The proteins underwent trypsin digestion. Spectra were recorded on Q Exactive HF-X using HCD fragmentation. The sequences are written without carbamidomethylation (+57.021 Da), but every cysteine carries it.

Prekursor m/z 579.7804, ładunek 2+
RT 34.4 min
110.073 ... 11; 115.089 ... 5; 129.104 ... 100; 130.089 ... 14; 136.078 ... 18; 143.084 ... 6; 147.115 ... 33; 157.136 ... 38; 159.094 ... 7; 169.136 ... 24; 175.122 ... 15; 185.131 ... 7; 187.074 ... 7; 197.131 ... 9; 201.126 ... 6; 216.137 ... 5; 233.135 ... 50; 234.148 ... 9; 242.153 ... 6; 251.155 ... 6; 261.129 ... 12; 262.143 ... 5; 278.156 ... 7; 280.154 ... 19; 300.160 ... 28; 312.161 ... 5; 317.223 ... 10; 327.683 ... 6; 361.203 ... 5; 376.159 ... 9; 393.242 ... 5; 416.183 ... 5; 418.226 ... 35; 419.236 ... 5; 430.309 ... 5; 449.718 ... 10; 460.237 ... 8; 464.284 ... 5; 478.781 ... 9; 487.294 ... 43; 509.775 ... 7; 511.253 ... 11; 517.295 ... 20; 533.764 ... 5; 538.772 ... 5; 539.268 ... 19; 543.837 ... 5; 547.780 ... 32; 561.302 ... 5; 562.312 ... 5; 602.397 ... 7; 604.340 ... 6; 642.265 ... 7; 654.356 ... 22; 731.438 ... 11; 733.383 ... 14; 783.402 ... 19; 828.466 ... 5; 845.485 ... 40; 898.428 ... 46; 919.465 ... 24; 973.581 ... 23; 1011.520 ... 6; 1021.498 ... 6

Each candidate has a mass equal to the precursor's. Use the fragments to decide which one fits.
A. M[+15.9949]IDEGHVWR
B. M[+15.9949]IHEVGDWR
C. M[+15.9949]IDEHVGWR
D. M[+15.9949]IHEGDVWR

Best fit: C
Matching the b and y ions to the spectrum gives 10 for A, 6 for B, 13 for C and 6 for D.

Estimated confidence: very high
Fragment annotation: {"a2": 233.135, "y7": 898.428, "y3": 418.226, "precursor-CH4SO++": 547.780, "y5": 654.356, "y4": 517.295, "y6": 783.402, "y1": 175.122, "b2": 261.129, "H immonium": 110.073, "y7++": 449.718, "b3": 376.159, "b2-CH4SO": 197.131, "W immonium": 159.094, "b5": 642.265, "y5++": 327.683, "y8": 1011.520, "b3-CH4SO": 312.161, "y2": 361.203}